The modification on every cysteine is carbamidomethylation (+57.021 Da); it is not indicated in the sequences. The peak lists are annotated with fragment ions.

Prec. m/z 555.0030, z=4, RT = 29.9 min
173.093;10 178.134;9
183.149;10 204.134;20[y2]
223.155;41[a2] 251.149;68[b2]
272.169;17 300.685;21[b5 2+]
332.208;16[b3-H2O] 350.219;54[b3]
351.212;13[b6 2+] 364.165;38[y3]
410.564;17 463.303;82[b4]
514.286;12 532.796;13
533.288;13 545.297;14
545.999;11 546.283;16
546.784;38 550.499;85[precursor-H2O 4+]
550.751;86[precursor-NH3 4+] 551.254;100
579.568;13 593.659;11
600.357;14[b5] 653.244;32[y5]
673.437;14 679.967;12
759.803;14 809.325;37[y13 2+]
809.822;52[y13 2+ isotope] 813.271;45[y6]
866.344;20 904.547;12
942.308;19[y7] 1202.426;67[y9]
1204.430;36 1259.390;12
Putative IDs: {"HLVIHTGEKPYECCECGK": 0.99}
PTMs: only the fixed ones
Theoretical neutral mass: 2215.9813 Da
Precursor error: +0.7 ppm
Bonds covered: 11 of 17
From protein: Zinc finger protein 70 (ZNF70, Q9UC06)
Protein's organism: Homo sapiens
Order not fixed by the main ion series: H1-L2, G7-K9, P10-Y11, C14-E15, G17-K18

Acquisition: Source organism: Homo sapiens. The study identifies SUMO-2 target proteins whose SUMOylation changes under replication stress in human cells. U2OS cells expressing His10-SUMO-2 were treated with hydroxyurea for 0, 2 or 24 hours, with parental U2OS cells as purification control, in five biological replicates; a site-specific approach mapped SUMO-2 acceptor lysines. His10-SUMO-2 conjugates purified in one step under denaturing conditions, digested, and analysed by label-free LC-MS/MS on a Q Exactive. The sample: strain: U2OS; extract: His10-SUMO-2 conjugate purification (denaturing). The proteins were cleaved with trypsin. MS2 fragmentation method: HCD.